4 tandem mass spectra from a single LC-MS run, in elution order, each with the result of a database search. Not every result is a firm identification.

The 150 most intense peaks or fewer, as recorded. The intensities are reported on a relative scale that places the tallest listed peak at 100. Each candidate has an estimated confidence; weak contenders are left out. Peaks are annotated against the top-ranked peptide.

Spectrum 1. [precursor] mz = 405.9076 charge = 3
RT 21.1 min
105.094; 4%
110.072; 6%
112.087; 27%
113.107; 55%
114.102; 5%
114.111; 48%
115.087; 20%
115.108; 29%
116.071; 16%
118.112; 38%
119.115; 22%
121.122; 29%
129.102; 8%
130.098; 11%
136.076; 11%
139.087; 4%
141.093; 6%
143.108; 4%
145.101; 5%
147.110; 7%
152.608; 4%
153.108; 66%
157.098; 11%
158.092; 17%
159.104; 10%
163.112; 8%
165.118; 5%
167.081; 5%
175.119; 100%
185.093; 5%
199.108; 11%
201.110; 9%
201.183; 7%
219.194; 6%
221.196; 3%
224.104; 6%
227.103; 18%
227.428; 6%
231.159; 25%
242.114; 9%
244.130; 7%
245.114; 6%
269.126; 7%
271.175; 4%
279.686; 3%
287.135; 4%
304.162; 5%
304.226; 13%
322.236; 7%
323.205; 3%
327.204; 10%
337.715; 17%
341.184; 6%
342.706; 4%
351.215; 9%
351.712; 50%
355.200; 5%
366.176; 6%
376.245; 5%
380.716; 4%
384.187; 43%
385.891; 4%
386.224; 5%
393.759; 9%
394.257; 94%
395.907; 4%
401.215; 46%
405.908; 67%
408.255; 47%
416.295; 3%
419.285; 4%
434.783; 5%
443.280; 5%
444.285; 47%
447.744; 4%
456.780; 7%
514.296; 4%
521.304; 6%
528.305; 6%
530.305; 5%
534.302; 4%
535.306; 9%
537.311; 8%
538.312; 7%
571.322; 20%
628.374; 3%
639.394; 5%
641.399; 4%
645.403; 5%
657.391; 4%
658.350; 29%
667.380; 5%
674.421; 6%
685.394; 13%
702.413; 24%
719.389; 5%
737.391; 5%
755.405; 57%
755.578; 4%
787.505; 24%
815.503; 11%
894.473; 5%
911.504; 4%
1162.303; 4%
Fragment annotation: none made
Peptide: not identified

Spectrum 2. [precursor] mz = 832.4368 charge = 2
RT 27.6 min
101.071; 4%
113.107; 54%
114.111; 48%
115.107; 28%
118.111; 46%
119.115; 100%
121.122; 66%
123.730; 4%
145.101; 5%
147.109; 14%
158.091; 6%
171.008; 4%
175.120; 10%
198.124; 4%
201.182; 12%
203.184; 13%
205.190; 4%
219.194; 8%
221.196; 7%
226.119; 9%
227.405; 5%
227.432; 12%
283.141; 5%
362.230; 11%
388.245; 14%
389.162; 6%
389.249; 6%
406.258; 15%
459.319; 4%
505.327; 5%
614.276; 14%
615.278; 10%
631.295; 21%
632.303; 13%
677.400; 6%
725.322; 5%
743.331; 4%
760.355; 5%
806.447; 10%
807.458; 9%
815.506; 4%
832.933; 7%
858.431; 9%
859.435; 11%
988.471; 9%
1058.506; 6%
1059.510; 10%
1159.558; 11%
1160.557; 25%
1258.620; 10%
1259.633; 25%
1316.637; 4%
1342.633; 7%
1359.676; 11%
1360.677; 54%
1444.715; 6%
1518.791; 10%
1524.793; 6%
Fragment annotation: imm Q at 101.071; reporter at 113.107; reporter at 114.111; reporter at 115.107; reporter at 118.111; reporter at 119.115; reporter at 121.122; y1-NH3 at 158.091; y1 at 175.120; y3-NH3 at 389.162; b1 at 406.258; b2 at 505.327; y5-NH3 at 614.276; y5-NH3 13C at 615.278; y5 at 631.295; y5 13C at 632.303; b4 at 677.400; b5 at 806.447; y7 at 858.431; y9 at 1058.506; y10 at 1159.558; y11 at 1258.620
Peptide: (+304.21)-TVTAEVQPQC(+71.04)GR, 75%

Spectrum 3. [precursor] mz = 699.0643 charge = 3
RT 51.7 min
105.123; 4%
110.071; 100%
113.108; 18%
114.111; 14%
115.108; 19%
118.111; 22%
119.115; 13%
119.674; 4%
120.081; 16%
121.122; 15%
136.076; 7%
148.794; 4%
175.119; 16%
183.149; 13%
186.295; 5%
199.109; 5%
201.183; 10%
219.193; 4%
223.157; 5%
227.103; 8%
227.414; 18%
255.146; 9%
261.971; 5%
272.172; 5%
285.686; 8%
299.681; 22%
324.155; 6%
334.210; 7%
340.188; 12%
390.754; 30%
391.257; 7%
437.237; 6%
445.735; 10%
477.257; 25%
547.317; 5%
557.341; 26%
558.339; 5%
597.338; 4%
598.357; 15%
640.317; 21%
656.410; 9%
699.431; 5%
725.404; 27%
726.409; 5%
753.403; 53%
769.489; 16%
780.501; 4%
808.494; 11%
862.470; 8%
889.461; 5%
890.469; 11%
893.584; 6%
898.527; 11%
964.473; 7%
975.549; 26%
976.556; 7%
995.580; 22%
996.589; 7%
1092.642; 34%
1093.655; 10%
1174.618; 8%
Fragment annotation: imm H at 110.071; reporter at 113.108; reporter at 114.111; reporter at 115.108; reporter at 118.111; reporter at 119.115; reporter at 121.122; imm Y at 136.076; y1 at 175.119; internal PE at 227.103; internal PPE at 324.155; internal PEI at 340.188; internal LPPE at 437.237; b4 2+ at 445.735; b1 at 477.257; y5 at 557.341; y5 13C at 558.339; b2 at 640.317; y6 at 656.410; a3 at 725.404; a3 13C at 726.409; b3 at 753.403; y7 at 769.489; a4 at 862.470; b4 at 890.469; y8 at 898.527; y9 at 995.580; y9 13C at 996.589; y10 at 1092.642; y10 13C at 1093.655
Peptide: (+304.21)-D(+57.02)YLHLPPEIVPATLR, 90%
Elemental formula: C90[13C]7H155N24[15N]O26; Share of listed intensity explained: 66%; From protein: Small ribosomal subunit protein eS10 (LOC102183244, A0A452FYM7); Residues: 81-95; Species: Capra hircus; Stretches of unproven order: P11-L14

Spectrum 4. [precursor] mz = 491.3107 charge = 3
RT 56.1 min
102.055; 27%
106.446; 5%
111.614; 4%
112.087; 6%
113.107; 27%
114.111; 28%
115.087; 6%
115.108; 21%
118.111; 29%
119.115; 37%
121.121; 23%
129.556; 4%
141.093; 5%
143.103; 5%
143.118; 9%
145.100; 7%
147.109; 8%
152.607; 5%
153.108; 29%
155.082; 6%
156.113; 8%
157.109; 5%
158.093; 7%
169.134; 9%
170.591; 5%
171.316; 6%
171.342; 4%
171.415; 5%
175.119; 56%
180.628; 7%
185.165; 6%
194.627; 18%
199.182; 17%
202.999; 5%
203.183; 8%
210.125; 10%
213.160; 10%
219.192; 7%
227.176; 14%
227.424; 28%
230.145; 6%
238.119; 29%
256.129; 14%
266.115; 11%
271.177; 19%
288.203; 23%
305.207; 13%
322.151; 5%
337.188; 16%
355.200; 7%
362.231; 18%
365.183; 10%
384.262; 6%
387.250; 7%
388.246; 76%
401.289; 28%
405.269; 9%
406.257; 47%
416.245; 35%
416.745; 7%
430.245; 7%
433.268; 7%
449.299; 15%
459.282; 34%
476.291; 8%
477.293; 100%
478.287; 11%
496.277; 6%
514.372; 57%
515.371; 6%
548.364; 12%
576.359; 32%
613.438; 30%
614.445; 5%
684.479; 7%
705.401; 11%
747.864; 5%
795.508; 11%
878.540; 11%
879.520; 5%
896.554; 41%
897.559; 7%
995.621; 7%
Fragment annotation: imm E at 102.055; imm R-NH3 at 112.087; reporter at 113.107; reporter at 114.111; reporter at 115.108; reporter at 118.111; reporter at 119.115; reporter at 121.121; internal T(-18.01)A at 155.082; y1-H2O at 157.109; y1-NH3 at 158.093; y1 at 175.119; internal VL-CO at 185.165; internal LL-CO at 199.182; internal VL at 213.160; internal LL at 227.176; y2-NH3 at 271.177; y2 at 288.203; y7 2+ at 384.262; y3 at 401.289; b1 at 406.257; a2 at 449.299; b2-H2O at 459.282; b2 at 477.293; y4 at 514.372; y4 13C at 515.371; a3 at 548.364; b3 at 576.359; y5 at 613.438; y5 13C at 614.445; y6 at 684.479; b4 at 705.401; y8-H2O at 878.540; y8-NH3 at 879.520; y8 at 896.554; y8 13C at 897.559; y9 at 995.621
Peptide: (+304.21)-TAVET(-18.01)AVLLLR, 80% or (+304.21)-TAVE(-18.01)TAVLLLR, 10%
The peaks do not settle the modification site.

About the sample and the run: The sample was obtained from Capra hircus. Experimental condition: strain: Anhui white goat; material: ovary; itraq mix: prepubertal and pubertal ovaries. Digest: trypsin. Spectra were acquired on Q Exactive HF.